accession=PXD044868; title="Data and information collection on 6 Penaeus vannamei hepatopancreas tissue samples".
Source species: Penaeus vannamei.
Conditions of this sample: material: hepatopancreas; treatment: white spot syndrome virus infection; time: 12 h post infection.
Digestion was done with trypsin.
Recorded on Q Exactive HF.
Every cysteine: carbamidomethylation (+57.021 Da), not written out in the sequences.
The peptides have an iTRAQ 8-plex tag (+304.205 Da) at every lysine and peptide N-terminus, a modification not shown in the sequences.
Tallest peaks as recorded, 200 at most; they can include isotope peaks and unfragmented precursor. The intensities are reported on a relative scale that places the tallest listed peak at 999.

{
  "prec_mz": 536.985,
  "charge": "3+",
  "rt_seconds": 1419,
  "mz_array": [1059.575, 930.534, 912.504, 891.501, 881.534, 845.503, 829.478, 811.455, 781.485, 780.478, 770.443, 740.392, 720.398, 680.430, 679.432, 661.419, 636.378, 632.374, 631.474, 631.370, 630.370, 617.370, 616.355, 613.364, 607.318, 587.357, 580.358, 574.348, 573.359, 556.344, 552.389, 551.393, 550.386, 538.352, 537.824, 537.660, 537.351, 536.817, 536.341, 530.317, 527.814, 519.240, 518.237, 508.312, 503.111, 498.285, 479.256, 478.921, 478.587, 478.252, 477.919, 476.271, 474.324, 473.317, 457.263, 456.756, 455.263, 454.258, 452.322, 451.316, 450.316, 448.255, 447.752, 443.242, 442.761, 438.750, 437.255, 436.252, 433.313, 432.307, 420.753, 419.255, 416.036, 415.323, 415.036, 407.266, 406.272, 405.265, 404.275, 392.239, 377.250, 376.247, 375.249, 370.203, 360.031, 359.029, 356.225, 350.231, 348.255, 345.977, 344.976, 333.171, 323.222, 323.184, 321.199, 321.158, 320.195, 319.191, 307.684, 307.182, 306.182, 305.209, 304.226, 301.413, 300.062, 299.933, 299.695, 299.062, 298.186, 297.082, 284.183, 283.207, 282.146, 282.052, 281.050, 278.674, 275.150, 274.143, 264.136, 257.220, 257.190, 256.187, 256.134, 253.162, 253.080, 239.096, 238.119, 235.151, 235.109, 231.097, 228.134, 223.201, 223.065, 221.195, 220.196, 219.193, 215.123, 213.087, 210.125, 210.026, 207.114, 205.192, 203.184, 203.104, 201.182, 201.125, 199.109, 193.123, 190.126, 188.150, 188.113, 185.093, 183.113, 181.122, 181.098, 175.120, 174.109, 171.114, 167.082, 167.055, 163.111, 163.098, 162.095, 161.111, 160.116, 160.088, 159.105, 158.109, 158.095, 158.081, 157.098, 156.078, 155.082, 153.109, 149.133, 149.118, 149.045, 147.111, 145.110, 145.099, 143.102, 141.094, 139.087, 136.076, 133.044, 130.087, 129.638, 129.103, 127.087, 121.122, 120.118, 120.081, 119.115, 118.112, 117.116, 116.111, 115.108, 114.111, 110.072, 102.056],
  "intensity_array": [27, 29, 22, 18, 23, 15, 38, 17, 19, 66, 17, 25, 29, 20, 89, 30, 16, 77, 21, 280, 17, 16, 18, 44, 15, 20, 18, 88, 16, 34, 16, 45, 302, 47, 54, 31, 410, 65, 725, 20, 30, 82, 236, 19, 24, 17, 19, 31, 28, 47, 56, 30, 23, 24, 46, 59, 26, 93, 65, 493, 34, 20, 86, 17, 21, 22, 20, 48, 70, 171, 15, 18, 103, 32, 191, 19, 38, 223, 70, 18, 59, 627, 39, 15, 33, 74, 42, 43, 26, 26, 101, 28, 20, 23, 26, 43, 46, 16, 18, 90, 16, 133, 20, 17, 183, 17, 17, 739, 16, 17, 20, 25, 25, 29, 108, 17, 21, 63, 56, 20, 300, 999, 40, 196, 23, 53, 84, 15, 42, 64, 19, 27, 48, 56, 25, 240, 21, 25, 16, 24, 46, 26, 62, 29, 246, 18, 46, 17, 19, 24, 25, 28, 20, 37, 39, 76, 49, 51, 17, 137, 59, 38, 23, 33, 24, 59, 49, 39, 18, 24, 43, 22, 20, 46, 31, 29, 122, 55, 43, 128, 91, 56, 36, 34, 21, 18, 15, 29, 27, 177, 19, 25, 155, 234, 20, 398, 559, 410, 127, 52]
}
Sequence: APTGPTTEVK
Probability: 99%
Other candidates: none
Mods: only the fixed ones
Theoretical neutral mass: 1607.9344 Da
Bonds covered: 8 of 9
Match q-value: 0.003
From protein: Elongation factor 1-alpha (EF1A, E3T0W9)
Residues: 281-290
Species: Penaeus vannamei
Specificity: one end was not made by the enzyme
Matched peaks: {"102.06": "imm. E", "114.11": "tag reporter", "115.11": "tag reporter", "116.11": "tag reporter", "117.12": "tag reporter", "118.11": "tag reporter", "119.12": "tag reporter", "120.12": "tag reporter", "121.12": "tag reporter", "348.26": "a1", "376.25": "b1", "377.25": "b1 13C", "451.32": "y1", "452.32": "y1 13C", "550.39": "y2", "551.39": "y2 13C", "556.34": "b3-H2O", "574.35": "b3", "613.36": "b4-H2O", "631.37": "b4", "632.37": "b4 13C", "661.42": "y3-H2O", "679.43": "y3", "680.43": "y3 13C", "780.48": "y4", "781.49": "y4 13C", "811.46": "b6-H2O", "829.48": "b6", "881.53": "y5", "912.50": "b7-H2O", "930.53": "b7", "1059.58": "b8"}